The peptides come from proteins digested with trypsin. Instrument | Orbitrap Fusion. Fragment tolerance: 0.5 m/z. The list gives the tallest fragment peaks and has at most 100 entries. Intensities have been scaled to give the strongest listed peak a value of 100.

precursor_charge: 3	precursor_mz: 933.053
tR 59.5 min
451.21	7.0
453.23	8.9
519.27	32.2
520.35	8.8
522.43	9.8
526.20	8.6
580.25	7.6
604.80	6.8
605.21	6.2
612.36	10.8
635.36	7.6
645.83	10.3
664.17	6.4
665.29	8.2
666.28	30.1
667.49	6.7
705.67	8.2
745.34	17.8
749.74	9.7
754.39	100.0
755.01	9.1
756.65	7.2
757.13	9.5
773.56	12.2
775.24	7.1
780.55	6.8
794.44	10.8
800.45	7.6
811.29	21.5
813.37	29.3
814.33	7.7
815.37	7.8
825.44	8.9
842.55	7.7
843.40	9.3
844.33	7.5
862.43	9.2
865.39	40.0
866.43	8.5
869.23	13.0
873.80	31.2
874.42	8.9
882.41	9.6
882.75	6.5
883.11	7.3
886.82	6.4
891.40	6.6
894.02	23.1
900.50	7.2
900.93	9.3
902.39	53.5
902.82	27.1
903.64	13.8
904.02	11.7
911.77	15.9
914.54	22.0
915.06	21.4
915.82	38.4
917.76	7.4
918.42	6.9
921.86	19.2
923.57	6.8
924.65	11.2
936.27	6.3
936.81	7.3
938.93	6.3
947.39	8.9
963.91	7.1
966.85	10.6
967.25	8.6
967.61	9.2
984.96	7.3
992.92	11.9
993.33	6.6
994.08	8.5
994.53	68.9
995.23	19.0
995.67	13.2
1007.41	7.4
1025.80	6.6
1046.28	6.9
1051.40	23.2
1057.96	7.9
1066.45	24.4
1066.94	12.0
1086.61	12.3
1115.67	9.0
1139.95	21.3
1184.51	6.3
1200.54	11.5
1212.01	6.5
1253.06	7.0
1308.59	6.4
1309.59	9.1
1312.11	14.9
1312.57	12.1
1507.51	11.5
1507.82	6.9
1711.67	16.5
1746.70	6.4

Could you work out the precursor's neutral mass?
It comes to 2796.137 Da, via (m/z − 1.00728) × 3.

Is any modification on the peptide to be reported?
Yes; a TMTpro tag on the N-terminus, carbamidomethylation on C5, carbamidomethylation on C10, carbamidomethylation on C11, carbamidomethylation on C14 and oxidation on M17.

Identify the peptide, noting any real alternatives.
1) (tmtpro)-AGSNC(cam)AEGPC(cam)C(cam)ENC(cam)LFM(ox)SQER: 99%

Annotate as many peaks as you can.
y4: 519.27
b10-H2O^2: 645.83
y10^2: 665.29
y5: 666.28
y11^2: 745.34
b5: 794.44
y6: 813.37
y6 13C: 814.33
y12^2: 825.44
b6: 865.39
b6 13C: 866.43
y13^2: 873.80
y14^2: 902.39
b14^2: 936.27
y15^2: 966.85
b15^2: 992.92
b7: 994.53
b8: 1051.40
b16^2: 1066.45
y8: 1086.61
y9: 1200.54
b10: 1308.59
b20^2: 1312.11
b13: 1711.67
y13: 1746.70

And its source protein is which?
Disintegrin and metalloproteinase domain-containing protein 2 (ADAM2, F7HJK0), residues 423 to 443; the same sequence is also encoded elsewhere (other genes: 1).

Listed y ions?
y4, y5, y6, y8, y9, y10, y11, y12, y13, y14 and y15.